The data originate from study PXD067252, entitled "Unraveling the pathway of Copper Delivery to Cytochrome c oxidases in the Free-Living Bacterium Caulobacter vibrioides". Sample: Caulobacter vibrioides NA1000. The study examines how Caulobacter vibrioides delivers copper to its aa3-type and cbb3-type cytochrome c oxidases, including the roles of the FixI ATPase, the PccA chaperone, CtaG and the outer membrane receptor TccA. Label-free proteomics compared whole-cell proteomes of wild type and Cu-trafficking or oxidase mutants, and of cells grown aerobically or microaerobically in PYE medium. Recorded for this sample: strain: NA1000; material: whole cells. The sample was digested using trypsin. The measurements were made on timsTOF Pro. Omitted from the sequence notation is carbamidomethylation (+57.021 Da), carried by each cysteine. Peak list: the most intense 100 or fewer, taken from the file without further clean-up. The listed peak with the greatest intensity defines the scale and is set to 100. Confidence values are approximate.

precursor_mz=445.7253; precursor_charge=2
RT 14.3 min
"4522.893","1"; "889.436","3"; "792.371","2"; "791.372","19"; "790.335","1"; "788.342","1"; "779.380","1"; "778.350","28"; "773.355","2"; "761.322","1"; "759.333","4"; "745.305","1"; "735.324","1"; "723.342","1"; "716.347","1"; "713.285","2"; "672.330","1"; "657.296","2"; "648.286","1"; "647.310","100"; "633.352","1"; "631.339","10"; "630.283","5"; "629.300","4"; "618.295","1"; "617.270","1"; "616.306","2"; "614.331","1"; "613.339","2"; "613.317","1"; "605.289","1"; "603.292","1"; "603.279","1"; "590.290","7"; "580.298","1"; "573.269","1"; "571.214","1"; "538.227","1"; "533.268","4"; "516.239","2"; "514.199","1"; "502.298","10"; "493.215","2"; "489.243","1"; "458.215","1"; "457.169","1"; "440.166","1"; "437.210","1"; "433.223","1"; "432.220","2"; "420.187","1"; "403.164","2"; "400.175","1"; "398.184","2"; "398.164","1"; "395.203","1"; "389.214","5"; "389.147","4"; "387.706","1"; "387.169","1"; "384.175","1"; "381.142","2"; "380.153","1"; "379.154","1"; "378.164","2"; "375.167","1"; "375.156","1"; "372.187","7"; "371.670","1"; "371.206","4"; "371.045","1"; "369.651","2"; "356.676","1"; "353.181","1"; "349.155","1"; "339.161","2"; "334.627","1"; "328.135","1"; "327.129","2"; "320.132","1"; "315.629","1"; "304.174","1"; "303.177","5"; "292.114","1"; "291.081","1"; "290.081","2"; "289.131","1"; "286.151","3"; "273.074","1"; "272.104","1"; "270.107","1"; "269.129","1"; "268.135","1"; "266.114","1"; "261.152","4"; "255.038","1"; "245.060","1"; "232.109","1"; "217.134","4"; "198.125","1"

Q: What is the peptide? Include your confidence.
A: VCELQGGK (confidence 0.99)

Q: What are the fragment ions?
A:
232.109,a2
261.152,y3
372.187,y4-NH3
389.147,b3
389.214,y4
403.164,internal CEL
437.210,precursor-NH3++
502.298,y5
613.339,y6-H2O
630.283,b5
631.339,y6
773.355,y7-H2O
791.372,y7
792.371,y7 isotope
Looks chimeric with: LMGGTEQR [z=2] - y2 303.177, y3 432.220, y4 533.268, y5 590.290, y6 647.310, y7 778.350